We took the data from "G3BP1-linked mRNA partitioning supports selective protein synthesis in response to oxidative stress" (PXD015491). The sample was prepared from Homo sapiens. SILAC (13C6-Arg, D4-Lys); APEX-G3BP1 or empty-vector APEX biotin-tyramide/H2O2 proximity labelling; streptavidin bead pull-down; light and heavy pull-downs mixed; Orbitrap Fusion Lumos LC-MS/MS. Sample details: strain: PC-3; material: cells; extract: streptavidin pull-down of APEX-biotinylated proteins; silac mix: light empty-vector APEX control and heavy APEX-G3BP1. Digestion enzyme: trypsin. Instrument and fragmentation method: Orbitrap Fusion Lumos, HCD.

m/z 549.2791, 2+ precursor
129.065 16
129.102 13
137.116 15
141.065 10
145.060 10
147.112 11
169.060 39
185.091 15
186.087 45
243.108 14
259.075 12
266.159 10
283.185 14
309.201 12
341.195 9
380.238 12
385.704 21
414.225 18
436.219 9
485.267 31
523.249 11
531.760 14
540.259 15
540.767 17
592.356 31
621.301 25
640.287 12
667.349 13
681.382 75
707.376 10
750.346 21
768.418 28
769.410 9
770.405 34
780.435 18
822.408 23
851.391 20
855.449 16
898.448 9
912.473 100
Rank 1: GQGSSPVAMQK[+8.0142]
P(correct): 99%
Next best: none in contention
Mods: a heavy SILAC label on K11 | Theoretical neutral mass: 1096.5426 Da | Bond coverage: 7 of 10 | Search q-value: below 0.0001 | Protein: Vinculin (VCL, P18206) | Residues whose order the peaks leave open: G1-Q2, P6-V7, Q10-K11
Peak assignments: 137.116 [y1-H2O] | 145.060 [int GS] | 169.060 [b2-NH3] | 185.091 [int SP] | 186.087 [b2] | 243.108 [b3] | 266.159 [y2-NH3] | 283.185 [y2] | 341.195 [y6^2+] | 414.225 [y3] | 485.267 [y4] | 540.767 [precursor-NH3^2+] | 681.382 [y6] | 768.418 [y7] | 855.449 [y8] | 912.473 [y9]